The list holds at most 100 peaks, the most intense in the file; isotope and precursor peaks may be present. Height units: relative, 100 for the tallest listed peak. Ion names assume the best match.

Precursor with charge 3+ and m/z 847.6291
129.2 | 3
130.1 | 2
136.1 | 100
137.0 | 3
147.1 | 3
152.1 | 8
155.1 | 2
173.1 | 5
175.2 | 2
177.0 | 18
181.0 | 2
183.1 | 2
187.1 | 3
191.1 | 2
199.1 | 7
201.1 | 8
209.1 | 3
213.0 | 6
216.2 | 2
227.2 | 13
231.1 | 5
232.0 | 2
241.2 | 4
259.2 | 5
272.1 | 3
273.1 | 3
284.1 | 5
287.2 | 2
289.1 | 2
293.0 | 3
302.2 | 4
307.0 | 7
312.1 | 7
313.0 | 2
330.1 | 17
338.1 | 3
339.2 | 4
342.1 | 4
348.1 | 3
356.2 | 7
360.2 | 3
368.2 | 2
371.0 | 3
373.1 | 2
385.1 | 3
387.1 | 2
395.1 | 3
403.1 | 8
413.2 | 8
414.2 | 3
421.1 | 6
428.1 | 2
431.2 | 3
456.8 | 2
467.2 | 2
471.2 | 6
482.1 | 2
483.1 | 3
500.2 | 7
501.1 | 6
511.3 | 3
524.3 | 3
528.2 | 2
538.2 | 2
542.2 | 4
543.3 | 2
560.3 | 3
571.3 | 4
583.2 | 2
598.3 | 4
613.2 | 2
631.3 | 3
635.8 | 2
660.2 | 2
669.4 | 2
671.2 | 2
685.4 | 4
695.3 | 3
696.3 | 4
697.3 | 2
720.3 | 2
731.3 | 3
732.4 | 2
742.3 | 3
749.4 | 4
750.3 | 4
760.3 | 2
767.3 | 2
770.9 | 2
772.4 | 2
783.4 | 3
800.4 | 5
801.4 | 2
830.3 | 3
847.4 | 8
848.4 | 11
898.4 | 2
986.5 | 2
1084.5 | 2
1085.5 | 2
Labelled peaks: 147.1 (y1 +K) | 385.1 (y3 +AS[Phospho]) | 696.3 (y6 +S[Phospho]GS) | 767.3 (y7 +A) | 201.1 (b2 +AE) | 302.2 (b3 +T) | 152.1 (b3(2+)) | 560.3 (b5 +EE) | 631.3 (b6 +A) | 760.3 (b7 +E) | 287.2 (y3-H3PO4) | 598.3 (y6-H3PO4) | 783.4 (y8-H3PO4) | 898.4 (y9-H3PO4) | 413.2 (b4-H2O) | 173.1 (a2) | 414.2 (b4-H2O iso1) | 697.3 (y6 iso1)
Possible sequences:
1. AETEEAEEPEEDGEDNAS[Phospho]GSAS[Phospho]K, probability 45%
2. AETEEAEEPEEDGEDNASGS[Phospho]AS[Phospho]K, probability 40%
3. AETEEAEEPEEDGEDNAS[Phospho]GS[Phospho]ASK, probability 15%
Protein: Microtubule-associated protein 1B (Map1b, P14873)
Residues: 943-965

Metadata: The material is from Mus musculus. Instrument = Orbitrap Fusion Lumos. Low-resolution MS/MS; allow 0.5 m/z on fragment masses.